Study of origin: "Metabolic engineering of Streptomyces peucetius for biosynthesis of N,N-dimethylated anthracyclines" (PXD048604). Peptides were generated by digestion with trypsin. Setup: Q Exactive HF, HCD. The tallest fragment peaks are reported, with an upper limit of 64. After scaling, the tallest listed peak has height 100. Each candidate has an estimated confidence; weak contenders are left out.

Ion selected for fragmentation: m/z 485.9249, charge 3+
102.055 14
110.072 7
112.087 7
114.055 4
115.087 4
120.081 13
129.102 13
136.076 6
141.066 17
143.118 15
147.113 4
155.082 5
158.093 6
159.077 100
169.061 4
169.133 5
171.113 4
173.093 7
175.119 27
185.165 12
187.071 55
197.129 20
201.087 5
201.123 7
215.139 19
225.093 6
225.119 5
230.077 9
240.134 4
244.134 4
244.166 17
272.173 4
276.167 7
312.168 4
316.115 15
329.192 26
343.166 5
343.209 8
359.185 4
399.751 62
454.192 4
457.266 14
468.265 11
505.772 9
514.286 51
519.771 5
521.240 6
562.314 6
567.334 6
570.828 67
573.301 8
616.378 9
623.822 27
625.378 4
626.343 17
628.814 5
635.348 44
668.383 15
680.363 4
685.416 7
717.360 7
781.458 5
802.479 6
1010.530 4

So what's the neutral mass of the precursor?
That works out to 1454.753 Da: (m/z − 1.00728) × 3.

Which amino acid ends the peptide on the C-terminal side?
Arginine [R].

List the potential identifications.
DAEINDLTVRPGR - 99%

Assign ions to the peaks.
159.077 is a2, 570.828 is y10(2+), 399.751 is y7(2+), 187.071 is b2, 514.286 is y9(2+), 635.348 is y11(2+), 175.119 is y1, 329.192 is y3, 197.129 is int LT-H2O, 215.139 is int LT, 626.343 is y11-H2O(2+), 316.115 is b3, 668.383 is y6-NH3, 457.266 is y8(2+), 102.055 is E immonium, 468.265 is y4-NH3, 505.772 is y9-NH3(2+), 230.077 is int ND, 343.209 is y6(2+), 112.087 is R-NH3 immonium, 173.093 is int AE-CO, 685.416 is y6, 201.123 is int TV, 567.334 is y5-NH3, 562.314 is y10-NH3(2+), 158.093 is y1-NH3, 201.087 is int AE, 155.082 is int PG, 312.168 is y3-NH3, 169.061 is b2-H2O, 1010.530 is y9-NH3

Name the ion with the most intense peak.
Ion: a2. m/z: 159.077. Corresponds to the first 2 residues (DA), charge 1+, minus CO.

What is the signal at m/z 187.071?
m/z 187.071 is b2: the first 2 residues (DA), charge 1+.